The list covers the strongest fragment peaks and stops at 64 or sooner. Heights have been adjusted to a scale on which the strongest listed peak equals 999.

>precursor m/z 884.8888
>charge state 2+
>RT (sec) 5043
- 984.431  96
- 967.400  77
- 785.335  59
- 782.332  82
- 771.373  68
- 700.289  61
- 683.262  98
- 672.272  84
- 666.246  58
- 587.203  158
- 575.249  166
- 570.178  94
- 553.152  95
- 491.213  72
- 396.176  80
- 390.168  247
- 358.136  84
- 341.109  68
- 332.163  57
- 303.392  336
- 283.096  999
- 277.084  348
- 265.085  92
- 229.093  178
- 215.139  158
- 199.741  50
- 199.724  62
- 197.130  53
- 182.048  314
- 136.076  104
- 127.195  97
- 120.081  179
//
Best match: NNENDIVNAIM[+15.9949]ELTM[+31.9898]
Match confidence: 0.90
Modified residues: oxidation on M11 and dioxidation on M15
Calculated mass: 1767.7655 Da
Precursor error: -1.4 ppm
Share of listed intensity explained: 73%
Backbone bonds with an ion: 8 of 14
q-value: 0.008
Protein: Nascent polypeptide-associated complex subunit alpha (naca, A0A2B4RW91)
Species: Stylophora pistillata
Neutral mass: 1767.763 Da
Residues the ladder does not order: N4-D5, V7-A9, I10-E12
Assignments: y1 at 182.048, y2 at 283.096, y3 at 396.176, y6 at 785.335, b2 at 229.093, b3 at 358.136, b5 at 587.203, b6 at 700.289, b9 at 984.431, y2-H2O at 265.085, b3-NH3 at 341.109, b5-NH3 at 570.178, b6-NH3 at 683.262, b7-NH3 at 782.332, b9-NH3 at 967.400, LT-H2O internal at 197.130, LT internal at 215.139, M[+15.9949]E internal at 277.084, AIM[+15.9949] internal at 332.163, IM[+15.9949]E internal at 390.168, M[+15.9949]ELT internal at 491.213

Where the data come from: Protease: trypsin. These are HCD spectra.